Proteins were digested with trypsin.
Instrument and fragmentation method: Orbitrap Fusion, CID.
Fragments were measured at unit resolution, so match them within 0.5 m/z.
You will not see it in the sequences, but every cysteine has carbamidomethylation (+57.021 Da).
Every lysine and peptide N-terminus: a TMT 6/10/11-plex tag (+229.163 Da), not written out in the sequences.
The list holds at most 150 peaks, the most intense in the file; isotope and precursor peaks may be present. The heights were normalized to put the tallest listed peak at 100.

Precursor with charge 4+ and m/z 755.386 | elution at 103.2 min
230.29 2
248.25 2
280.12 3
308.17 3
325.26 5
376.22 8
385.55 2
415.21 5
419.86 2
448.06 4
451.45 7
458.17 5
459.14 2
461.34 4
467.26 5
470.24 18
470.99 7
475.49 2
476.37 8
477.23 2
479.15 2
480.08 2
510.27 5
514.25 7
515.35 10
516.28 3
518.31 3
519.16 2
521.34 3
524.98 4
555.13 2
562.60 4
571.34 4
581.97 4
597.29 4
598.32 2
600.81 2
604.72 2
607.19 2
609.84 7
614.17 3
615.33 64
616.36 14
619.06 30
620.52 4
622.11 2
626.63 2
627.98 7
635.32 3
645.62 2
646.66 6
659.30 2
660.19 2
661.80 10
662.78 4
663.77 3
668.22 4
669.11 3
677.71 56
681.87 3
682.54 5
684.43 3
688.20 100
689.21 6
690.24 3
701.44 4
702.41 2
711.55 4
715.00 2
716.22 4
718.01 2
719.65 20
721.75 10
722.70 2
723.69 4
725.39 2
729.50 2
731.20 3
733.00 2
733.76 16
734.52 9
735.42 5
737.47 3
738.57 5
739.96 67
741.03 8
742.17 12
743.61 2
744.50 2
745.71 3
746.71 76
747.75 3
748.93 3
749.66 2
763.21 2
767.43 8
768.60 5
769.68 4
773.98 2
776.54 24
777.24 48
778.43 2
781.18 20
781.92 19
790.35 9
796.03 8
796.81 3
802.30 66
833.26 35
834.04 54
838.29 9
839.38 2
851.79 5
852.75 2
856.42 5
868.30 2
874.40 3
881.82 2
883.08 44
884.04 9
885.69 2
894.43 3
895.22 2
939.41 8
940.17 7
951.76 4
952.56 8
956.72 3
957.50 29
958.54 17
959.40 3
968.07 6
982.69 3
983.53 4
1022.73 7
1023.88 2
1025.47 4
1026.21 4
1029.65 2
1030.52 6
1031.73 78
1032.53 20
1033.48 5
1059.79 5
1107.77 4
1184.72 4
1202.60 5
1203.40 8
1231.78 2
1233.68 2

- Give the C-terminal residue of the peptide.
  The residue is lysine (K).

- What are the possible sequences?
  ANVTPGSTPSLVLDDCNFHECVK
Match confidence: very strong, 99%

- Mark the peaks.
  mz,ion
376.22,y1
415.21,b2
514.25,b3
615.33,b4
616.36,b4 iso1
619.06,b11-H2O++
635.32,y3
661.80,y8++
677.71,b12++
688.20,y15+++
719.65,y9++
721.75,y16+++
733.76,b13++
802.30,y19+++
833.26,y11++
856.42,b7
883.08,y12++
957.50,b8
958.54,b8 iso1
1031.73,y15++

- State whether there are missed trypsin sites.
  Missed sites: 0.

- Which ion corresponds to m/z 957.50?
  Peak at m/z 957.50, assigned b8: the first 8 residues (ANVTPGST), charge 1+.